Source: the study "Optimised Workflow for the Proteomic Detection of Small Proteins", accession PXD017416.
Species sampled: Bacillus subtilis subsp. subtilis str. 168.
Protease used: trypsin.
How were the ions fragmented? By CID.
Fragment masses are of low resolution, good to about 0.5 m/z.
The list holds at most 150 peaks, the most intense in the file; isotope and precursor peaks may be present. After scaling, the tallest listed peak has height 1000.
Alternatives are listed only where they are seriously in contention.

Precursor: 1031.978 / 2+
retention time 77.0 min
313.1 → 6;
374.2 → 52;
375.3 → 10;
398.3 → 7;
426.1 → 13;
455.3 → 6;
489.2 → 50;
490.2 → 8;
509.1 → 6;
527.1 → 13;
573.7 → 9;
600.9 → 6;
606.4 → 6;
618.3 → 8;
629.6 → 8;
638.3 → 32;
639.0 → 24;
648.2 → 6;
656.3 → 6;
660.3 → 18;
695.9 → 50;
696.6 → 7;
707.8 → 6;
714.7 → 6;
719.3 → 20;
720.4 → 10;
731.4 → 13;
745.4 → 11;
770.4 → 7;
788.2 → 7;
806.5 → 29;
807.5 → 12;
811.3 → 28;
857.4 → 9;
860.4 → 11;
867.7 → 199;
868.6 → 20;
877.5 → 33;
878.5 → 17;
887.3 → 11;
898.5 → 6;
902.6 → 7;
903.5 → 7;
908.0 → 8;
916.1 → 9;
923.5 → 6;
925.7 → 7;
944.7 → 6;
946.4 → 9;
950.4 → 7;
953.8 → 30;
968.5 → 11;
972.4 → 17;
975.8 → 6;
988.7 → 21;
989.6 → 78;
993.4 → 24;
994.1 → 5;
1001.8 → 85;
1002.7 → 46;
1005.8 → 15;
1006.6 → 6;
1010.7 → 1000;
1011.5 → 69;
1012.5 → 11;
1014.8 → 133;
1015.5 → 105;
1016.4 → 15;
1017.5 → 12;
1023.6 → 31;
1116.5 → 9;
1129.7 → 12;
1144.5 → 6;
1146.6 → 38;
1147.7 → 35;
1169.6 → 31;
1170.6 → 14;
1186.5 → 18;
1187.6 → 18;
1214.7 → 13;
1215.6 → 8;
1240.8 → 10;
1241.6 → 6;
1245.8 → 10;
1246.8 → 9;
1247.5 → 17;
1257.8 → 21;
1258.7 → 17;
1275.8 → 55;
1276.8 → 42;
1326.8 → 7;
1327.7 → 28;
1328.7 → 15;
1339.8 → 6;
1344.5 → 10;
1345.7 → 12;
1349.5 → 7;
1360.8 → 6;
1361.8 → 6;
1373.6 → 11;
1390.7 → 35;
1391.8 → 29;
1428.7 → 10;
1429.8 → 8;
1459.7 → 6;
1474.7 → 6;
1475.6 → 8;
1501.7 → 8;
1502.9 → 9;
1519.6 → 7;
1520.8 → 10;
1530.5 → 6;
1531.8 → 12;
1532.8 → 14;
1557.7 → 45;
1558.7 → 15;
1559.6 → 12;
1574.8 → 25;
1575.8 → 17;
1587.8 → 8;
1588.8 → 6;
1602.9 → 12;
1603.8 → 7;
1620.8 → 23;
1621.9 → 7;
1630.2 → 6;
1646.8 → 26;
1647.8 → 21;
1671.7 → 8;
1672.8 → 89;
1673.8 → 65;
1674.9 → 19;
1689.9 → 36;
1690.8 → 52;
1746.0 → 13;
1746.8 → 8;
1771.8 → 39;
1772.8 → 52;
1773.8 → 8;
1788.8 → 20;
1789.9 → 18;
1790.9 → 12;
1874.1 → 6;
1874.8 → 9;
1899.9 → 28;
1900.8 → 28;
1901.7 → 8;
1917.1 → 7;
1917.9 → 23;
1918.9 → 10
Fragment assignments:
  374.2 y3 +VQK
  489.2 y4 +D
  719.3 y6 +TE
  806.5 y7 +S
  877.5 y8 +A
  1146.6 y10 +LR
  1275.8 y11 +E
  638.3 y11++
  1390.7 y12 +D
  695.9 y12++
  1620.8 y14 +TE
  867.7 y15++ +I
  1574.8 b14
  1689.9 b15 +D
  1015.5 y9-H2O
  1169.6 b10-NH3
  1327.7 b12-NH3
  1557.7 b14-NH3
  1672.8 b15-NH3
  1771.8 b16-NH3
  1899.9 b17-NH3
  375.3 y3 iso1
  490.2 y4 iso1
  720.4 y6 iso1
  807.5 y7 iso1
  878.5 y8 iso1
  1016.4 y9-H2O iso1
  1170.6 b10-NH3 iso1
  1276.8 y11 iso1
  1328.7 b12-NH3 iso1
  1391.8 y12 iso1
  1558.7 b14-NH3 iso1
  1575.8 b14 iso1
  1621.9 y14 iso1
  1673.8 b15-NH3 iso1
  1772.8 b16-NH3 iso1
  1900.8 b17-NH3 iso1
Assignment: [Carbamyl]-NGDITEDELRASTEDVQK - favoured
Measured neutral mass: 2061.941 Da